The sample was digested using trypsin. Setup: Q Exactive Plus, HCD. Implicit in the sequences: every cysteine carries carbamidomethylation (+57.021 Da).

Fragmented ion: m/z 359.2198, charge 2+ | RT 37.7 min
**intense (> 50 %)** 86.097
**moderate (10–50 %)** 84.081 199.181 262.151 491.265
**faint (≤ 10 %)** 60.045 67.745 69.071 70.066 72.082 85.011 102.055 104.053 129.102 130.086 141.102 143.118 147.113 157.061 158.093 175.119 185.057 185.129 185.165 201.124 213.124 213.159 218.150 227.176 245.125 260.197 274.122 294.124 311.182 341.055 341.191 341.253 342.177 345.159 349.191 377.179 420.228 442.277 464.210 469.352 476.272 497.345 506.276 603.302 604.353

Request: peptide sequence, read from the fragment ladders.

The precursor is at m/z 359.2198, its charge is 2+, and its neutral mass is 716.425 Da.

Beginning at water plus a proton (19.018), read the y ions from the C-terminus:
y1 147.113: +128.095 = K
y2 218.150: +71.037 = A
y3 349.191: +131.041 = M
y4 420.228: +71.037 = A
y5 491.265: +71.037 = A
y6 604.353: +113.088 = L/I
Last y ion to MH+: 113.08 = L/I

The matched sequence, ILAAMAK, has a theoretical mass of 716.425 Da. The steps do not tell L from I, so the letters chosen there are not shown by the ladders.

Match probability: 0.99
What each peak is: y1 at 147.113, y2 at 218.150, y3 at 349.191, y4 at 420.228, y5 at 491.265, y6 at 604.353, b2 at 227.176, y1-H2O at 129.102, y1-NH3 at 130.086, y2-NH3 at 201.124, a2 at 199.181, LA internal at 185.129, AAM internal at 274.122, AAMA internal at 345.159, imm(K-NH3) at 84.081, imm(L/I) at 86.097, imm(M) at 104.053